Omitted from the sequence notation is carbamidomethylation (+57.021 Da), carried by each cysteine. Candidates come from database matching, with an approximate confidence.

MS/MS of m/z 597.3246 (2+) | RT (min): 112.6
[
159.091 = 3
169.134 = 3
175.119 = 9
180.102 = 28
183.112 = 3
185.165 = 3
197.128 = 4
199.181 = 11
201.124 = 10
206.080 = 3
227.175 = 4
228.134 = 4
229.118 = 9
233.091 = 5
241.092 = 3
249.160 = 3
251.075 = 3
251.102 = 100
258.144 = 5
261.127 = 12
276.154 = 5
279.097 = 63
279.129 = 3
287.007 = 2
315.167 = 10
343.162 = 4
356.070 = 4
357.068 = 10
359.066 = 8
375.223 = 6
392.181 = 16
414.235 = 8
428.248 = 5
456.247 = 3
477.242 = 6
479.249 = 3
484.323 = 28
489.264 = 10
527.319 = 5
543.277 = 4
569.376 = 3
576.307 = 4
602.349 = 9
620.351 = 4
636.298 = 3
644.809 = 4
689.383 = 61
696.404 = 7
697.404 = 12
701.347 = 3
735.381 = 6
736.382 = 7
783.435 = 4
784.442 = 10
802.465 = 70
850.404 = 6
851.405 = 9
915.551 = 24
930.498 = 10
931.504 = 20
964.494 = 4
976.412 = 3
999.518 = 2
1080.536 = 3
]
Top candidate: DYIISLNVEK
ID confidence: firm
Alternative assignments: none
PTMs: none
Elemental formula: C54H88N12O18
Theoretical neutral mass: 1192.6340 Da
Error: +0.6 ppm
Share of listed intensity explained: 62%
Cleavages seen: 7 of 9
Protein match: sulfiredoxin (aq_324, O66661)
Neutral mass: 1192.635 Da
Order not fixed by the main ion series: D1-Y2, E9-K10
Annotation: 183.112 internal IS-H2O | 199.181 internal II-CO | 201.124 internal IS | 227.175 internal II | 228.134 internal LN | 229.118 internal VE | 251.102 a2 | 258.144 y2-H2O | 276.154 y2 | 279.097 b2 | 315.167 internal SLN | 343.162 internal NVE | 375.223 y3 | 392.181 b3 | 414.235 internal SLNV | 428.248 internal ISLN | 456.247 internal LNVE | 489.264 y4 | 602.349 y5 | 689.383 y6 | 802.465 y7 | 915.551 y8
Looks chimeric with: LM[Oxidation]FSPDPLVR, charge 2, m/z 595.82; its peaks: 175.119 y1 | 261.127 b2 | 484.323 y4 | 696.404 y6 | 783.435 y7 | 930.498 y8

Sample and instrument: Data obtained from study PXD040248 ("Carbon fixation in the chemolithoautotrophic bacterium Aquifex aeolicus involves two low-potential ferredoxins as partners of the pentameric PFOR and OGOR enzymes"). The sample is from Aquifex aeolicus. The sample: strain: VF5; material: cells; medium: SME mineral medium with H2/CO2 and thiosulfate; time: late exponential phase; extract: soluble fraction. Cleaved with trypsin. Instrument used: Q Exactive. Fragmentation used: HCD.